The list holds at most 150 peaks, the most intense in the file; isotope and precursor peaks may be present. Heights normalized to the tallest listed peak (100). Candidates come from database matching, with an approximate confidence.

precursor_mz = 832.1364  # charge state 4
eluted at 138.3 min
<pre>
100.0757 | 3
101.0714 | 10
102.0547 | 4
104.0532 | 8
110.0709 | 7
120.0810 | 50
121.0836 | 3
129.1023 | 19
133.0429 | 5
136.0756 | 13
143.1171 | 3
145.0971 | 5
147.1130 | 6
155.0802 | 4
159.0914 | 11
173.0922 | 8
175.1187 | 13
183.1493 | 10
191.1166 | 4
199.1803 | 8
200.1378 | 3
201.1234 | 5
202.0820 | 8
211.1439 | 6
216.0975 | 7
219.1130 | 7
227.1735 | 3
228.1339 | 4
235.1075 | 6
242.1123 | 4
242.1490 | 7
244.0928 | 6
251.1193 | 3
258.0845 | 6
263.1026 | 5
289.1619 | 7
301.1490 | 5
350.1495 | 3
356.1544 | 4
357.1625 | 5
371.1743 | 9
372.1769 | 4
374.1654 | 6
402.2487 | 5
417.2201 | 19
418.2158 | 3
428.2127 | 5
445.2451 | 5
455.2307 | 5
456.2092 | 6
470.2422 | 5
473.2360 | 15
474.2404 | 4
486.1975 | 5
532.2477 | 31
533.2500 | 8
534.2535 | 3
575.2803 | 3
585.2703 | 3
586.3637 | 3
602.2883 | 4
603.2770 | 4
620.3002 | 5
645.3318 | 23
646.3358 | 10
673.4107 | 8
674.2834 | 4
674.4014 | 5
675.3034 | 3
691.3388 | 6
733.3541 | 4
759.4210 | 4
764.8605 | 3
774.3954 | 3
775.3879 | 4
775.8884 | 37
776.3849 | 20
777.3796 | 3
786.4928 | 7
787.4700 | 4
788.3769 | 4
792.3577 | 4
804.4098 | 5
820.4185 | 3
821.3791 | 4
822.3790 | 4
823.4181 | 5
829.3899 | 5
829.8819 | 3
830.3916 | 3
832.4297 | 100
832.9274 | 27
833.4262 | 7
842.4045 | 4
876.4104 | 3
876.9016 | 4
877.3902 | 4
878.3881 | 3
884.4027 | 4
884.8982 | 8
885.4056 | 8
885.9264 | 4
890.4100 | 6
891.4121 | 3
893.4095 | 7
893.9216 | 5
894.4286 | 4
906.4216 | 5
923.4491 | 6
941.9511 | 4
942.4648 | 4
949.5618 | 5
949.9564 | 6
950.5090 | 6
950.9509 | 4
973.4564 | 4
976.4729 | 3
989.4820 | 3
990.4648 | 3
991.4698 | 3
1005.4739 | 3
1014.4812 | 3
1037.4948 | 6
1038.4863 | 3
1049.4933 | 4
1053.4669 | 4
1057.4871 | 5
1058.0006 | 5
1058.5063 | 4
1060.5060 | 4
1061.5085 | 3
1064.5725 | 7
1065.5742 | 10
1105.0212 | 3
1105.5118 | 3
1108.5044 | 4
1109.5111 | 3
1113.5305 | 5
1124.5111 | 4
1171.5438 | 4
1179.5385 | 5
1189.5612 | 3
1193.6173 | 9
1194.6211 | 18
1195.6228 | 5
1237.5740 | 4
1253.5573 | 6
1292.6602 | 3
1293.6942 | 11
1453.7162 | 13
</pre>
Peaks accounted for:
immonium Q: 101.0714
immonium E: 102.0547
immonium M: 104.0532
immonium F: 120.0810
immonium F+i: 121.0836
a2: 145.0971
b2-H2O: 155.0802
b2: 173.0922
y1: 175.1187
b3-H2O: 242.1123
y2: 289.1619
int. SNV: 301.1490
b4-H2O: 356.1544
b4: 374.1654
y3: 417.2201
b5-H2O: 455.2307
b5-NH3: 456.2092
b5: 473.2360
b5+i: 474.2404
y4: 532.2477
y4+i: 533.2500
int. EFKE: 534.2535
b6-H2O: 602.2883
b6-NH3: 603.2770
b6: 620.3002
y5: 645.3318
y5+i: 646.3358
b7: 691.3388
y12^2: 764.8605
y6: 792.3577
y13^2: 829.3899
y7-CH4SO: 842.4045
y14-H2O^2: 884.4027
y14-NH3^2: 884.8982
y14-NH3^2+i: 885.4056
y14^2: 893.4095
y7: 906.4216
y15^2: 949.9564
y8-CH4SO: 989.4820
y16-NH3^2: 1005.4739
y8: 1053.4669
y17^2: 1057.4871
y9: 1124.5111
y10-CH4SO: 1189.5612
y10: 1253.5573
Ranked matches:
* ATSNVFAMFDQSQIQEFKEAFNM[Oxidation]IDQNR - 99%
Mods: oxidation on M23
Chemical formula: C144H217N39O48S2
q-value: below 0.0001
Residues the ladder does not order: A1-T2, S3-N4, M8-Q11, S12-Q13, F17-K18
Likely interfering peptide: LPC[Carbamidomethyl]VEDYLSAILNR (2+, m/z 831.93): b2 211.1439, b3 371.1743, y3 402.2487, b4 470.2422, y5 586.3637, b8 990.4648, y9 1064.5725, y10 1193.6173

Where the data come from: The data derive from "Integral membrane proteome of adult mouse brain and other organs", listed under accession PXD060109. Sample: Mus musculus. Experimental condition: genotype: wild type; material: lung; extract: integral membrane fraction (carbonate-extracted); time: adult. Proteins were digested with trypsin.